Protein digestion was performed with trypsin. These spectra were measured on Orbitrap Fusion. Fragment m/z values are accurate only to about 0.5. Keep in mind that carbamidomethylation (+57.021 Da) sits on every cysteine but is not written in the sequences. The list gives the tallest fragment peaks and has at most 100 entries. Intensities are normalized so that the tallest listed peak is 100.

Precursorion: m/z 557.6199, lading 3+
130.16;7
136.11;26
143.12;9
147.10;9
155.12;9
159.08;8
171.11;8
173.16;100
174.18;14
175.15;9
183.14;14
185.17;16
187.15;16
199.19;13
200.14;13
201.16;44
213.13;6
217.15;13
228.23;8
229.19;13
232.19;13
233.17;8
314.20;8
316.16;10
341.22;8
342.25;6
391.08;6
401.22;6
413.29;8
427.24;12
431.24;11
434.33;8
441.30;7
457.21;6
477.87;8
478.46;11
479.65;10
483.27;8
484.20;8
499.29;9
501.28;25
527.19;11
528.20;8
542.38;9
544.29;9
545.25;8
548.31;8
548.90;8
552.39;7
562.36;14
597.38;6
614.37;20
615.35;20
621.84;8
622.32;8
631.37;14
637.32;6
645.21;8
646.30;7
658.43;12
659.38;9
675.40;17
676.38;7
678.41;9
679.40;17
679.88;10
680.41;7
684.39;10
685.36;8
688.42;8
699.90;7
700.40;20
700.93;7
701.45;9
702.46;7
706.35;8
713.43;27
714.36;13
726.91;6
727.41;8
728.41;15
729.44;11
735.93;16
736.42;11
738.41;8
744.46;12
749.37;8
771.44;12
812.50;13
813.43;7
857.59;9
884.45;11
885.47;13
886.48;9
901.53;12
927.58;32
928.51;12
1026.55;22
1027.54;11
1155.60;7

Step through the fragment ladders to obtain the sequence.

The precursor at m/z 557.6199 with charge 3+ has a neutral mass of 1669.838 Da.

In the y series, reading runs from the C-terminus and begins at water plus a proton (19.018):
y1 147.10: +128.08 = K/Q
y3 341.22: +194.12 = a gap consistent with G + H, or P + P
y4 501.28: +160.06 = C(+57.02)
y5 614.37: +113.09 = L/I
y6 713.43: +99.06 = V
y7 812.50: +99.07 = V
y8 927.58: +115.08 = D
y9 1026.55: +98.97 = V
y10 1155.60: +129.05 = E
Last y -> MH+ (whole peptide): 515.25 = an unassigned stretch

b ions: N-terminus first, starting mass one proton (1.007):
b2 201.16: +200.15 = a gap consistent with A + E, or L/I + S, or T + V
b3 314.20: +113.04 = L/I
b 744.46: +430.26 = an unassigned stretch

Between the cleavages of b 314.20 and y 1155.60, by the precursor mass: 202.05 = a gap consistent with A + M, or D + S, or T + T

The steps fix [gap 200.15]L[gap 202.05]EVDVVLC[gap 194.12](K/Q), where a mass stands for residues that they leave open. Each L may be isoleucine.

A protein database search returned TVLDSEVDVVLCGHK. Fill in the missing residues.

TV weighs 200.116, for the gap of 200.15.
DS weighs 202.059, for the gap of 202.05.
GH weighs 194.080, for the gap of 194.12.
The whole peptide comes to 1669.835 Da, against 1669.838 measured.

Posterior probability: 99%
Marked peaks: 173.16 -> a2; 201.16 -> b2; 927.58 -> y8; 713.43 -> y6; 501.28 -> y4; 1026.55 -> y9; 614.37 -> y5; 679.40 -> y12^2+; 735.93 -> y13^2+; 183.14 -> b2-H2O; 812.50 -> y7; 714.36 -> y6 M+1; 744.46 -> b7; 928.51 -> y8 M+1; 1027.54 -> y9 M+1; 147.10 -> y1; 314.20 -> b3; 483.27 -> y4-H2O; 621.84 -> y11^2+; 341.22 -> y3; 171.11 -> y3^2+; 813.43 -> y7 M+1; 1155.60 -> y10; 130.16 -> y1-NH3; 597.38 -> y5-NH3; 726.91 -> y13-H2O^2+